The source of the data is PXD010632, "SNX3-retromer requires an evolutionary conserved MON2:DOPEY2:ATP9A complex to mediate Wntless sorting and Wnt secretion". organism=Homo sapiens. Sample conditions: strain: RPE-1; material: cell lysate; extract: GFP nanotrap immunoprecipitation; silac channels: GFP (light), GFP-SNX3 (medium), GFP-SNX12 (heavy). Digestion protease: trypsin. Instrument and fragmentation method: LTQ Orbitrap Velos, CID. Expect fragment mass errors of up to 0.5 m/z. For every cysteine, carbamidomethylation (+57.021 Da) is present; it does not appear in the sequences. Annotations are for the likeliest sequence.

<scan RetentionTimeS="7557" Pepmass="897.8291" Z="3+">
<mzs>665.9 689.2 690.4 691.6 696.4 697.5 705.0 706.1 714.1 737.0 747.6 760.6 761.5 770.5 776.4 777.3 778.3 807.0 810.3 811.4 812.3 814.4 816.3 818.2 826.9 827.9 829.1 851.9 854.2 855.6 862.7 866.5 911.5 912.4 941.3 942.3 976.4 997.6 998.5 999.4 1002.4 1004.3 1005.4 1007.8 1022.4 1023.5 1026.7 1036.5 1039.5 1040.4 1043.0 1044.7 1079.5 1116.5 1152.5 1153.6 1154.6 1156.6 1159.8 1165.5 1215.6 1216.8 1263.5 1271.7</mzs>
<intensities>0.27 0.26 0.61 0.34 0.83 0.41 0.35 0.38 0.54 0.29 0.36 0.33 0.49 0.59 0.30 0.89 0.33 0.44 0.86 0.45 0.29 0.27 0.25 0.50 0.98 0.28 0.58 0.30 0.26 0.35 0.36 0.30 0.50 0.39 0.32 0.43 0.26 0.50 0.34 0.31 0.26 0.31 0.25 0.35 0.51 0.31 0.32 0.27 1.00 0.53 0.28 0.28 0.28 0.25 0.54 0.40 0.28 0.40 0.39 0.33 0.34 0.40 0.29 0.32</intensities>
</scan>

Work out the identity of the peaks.
* 696.4 = y6
* 810.3 = y7 +N
* 911.5 = y8 +T
* 1039.5 = y9 +Q
* 1152.5 = y10 +L
* 1215.6 = y20++
* 866.5 = b7
* 1116.5 = b9 +HL
* 1263.5 = b10 +F
* 714.1 = b11++ +Y
* 770.5 = b12++ +L
* 826.9 = b13++ +L
* 697.5 = y6 isotope
* 811.4 = y7 isotope
* 1040.4 = y9 isotope
* 1153.6 = y10 isotope

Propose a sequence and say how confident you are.
- EK(+4)LEAYQHLFYLLQTNPTYLAK(+4) 99%

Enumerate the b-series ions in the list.
b7, b9, b10, b11, b12 and b13.

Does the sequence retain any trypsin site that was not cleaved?
None present.

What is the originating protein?
Ras GTPase-activating-like protein IQGAP1 (IQGAP1, P46940), residues 967 to 988.

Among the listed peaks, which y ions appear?
y6, y7, y8, y9, y10 and y20.